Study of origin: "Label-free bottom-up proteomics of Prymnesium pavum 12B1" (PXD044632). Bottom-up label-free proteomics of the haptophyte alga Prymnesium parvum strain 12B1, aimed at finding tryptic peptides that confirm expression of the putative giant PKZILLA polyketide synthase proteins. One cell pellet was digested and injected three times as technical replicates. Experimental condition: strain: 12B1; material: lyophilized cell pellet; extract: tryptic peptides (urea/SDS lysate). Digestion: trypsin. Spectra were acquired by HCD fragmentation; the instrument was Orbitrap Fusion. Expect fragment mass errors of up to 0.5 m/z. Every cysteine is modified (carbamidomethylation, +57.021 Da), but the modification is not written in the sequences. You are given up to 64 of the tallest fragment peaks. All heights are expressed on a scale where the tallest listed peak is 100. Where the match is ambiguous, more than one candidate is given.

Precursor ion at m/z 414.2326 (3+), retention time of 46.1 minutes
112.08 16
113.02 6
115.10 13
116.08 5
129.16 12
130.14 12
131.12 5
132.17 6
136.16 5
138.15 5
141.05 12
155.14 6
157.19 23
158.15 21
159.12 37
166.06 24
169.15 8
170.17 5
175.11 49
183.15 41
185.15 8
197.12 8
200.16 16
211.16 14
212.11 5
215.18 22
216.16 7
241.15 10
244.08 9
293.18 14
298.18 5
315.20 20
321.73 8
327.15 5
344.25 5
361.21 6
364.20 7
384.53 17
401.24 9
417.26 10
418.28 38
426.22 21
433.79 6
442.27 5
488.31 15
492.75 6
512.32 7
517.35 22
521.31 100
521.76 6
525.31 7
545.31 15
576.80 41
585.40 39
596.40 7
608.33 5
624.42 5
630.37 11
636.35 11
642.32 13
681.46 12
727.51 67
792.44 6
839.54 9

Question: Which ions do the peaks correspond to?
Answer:
  129.16 b3++
  157.19 y1-H2O
  159.12 immonium W
  175.11 y1
  183.15 b2-NH3
  200.16 b2
  344.25 y2-NH3
  361.21 y2
  364.20 y6++
  401.24 y3-NH3
  418.28 y3
  442.27 y7++
  492.75 y8++
  517.35 y4
  521.31 y9++
  585.40 y10++
  630.37 y5
  727.51 y6

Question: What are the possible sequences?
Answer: AQGTRPLVGWR - very high, 99%

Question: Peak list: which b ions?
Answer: b2 and b3.